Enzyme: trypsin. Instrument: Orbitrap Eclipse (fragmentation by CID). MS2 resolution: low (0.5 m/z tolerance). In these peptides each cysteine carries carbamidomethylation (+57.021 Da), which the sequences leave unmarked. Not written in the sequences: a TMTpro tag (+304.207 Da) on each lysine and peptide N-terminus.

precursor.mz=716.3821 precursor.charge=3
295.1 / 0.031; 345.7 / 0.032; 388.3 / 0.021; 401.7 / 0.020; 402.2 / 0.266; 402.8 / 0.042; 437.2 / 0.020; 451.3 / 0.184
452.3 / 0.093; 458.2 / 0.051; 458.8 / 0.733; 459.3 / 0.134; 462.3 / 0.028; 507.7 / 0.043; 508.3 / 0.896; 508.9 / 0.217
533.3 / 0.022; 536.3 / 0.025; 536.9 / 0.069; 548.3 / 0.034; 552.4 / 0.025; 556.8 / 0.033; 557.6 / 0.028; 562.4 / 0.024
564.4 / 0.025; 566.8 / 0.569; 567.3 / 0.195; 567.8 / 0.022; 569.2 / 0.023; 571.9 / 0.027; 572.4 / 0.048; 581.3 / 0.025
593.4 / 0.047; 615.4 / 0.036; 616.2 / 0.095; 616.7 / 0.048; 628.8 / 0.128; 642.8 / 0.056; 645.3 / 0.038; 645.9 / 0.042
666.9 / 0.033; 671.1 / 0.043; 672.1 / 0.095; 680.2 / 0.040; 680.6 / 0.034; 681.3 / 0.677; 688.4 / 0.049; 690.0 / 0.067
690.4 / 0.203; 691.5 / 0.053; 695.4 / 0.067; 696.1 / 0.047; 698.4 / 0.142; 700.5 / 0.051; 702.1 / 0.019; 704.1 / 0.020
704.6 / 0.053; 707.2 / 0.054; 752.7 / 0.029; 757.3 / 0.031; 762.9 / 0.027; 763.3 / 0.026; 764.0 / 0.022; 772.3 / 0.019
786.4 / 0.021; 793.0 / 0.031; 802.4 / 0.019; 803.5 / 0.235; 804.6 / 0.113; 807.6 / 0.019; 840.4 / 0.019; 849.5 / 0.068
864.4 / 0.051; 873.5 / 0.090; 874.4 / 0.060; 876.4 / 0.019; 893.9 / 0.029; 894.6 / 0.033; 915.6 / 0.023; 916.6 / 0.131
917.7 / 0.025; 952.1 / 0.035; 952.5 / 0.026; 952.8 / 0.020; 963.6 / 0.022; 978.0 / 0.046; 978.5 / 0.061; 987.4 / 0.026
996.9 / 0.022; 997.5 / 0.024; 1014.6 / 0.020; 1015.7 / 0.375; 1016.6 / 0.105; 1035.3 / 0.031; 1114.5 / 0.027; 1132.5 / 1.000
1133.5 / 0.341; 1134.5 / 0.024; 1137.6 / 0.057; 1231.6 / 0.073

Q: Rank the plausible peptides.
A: TGVAGLLVPGEEEETWR 0.99

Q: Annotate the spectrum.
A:
ion	m/z
b6(2+)	402.2
b7(2+)	458.8
y3	462.3
b8(2+)	508.3
b3	562.4
y9(2+)	566.8
b4-H2O	615.4
y10(2+)	616.2
b5	690.4
b5 M+1	691.5
b6	803.5
b6 M+1	804.6
y6	849.5
b7	916.6
b7 M+1	917.7
y7	978.5
b8	1015.7
b8 M+1	1016.6
y9	1132.5
y9 M+1	1133.5
y10	1231.6

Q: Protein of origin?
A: Uncharacterized protein (KY5_3297c, A0A291QA13), residues 421 to 437.

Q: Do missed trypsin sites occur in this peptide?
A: Missed cleavages: none.

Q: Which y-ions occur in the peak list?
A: y3, y6, y7, y9 and y10.